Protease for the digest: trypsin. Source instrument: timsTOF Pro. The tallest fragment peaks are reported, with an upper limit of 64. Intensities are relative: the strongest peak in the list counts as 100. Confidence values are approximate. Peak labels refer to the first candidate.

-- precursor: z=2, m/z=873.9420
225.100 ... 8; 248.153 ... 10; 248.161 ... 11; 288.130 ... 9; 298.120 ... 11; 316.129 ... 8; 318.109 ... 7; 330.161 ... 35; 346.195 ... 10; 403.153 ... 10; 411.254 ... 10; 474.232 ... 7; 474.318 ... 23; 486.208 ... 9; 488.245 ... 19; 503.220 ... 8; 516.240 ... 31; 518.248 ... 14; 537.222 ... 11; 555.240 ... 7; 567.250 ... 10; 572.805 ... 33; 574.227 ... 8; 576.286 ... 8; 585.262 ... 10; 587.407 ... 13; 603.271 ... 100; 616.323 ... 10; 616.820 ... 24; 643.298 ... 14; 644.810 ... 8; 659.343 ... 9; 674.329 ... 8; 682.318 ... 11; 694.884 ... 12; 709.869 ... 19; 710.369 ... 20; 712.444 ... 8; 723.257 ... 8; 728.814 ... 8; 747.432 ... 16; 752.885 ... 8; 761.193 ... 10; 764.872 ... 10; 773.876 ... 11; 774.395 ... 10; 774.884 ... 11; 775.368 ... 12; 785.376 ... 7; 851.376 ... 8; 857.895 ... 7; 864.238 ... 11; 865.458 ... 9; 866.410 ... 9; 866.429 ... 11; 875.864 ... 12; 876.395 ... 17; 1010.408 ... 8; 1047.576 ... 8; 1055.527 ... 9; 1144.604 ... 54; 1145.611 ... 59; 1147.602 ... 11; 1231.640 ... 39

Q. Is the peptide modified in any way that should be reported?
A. Yes. To be listed: carbamidomethylation on C9.

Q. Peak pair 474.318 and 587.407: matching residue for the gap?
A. The gap equals 113.089 and corresponds to leucine or isoleucine (L/I), which has a residue mass of 113.084.

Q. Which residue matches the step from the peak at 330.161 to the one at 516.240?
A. Gap 186.079: tryptophan (W), residue mass 186.079.

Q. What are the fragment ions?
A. {"248.161": "y2", "474.318": "y4", "587.407": "y5", "747.432": "y6", "1144.604": "y9", "572.805": "y9^2", "1231.640": "y10", "616.323": "y10^2", "773.876": "y12^2", "330.161": "b3", "516.240": "b4", "603.271": "b5", "764.872": "y12-H2O^2", "585.262": "b5-H2O", "682.318": "b6-H2O", "488.245": "a4", "1145.611": "y9+i"}

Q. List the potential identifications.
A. SLEWSPWNC(cam)ILLTK
Chance of being right: 0.99

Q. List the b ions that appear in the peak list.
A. b3, b4 and b5.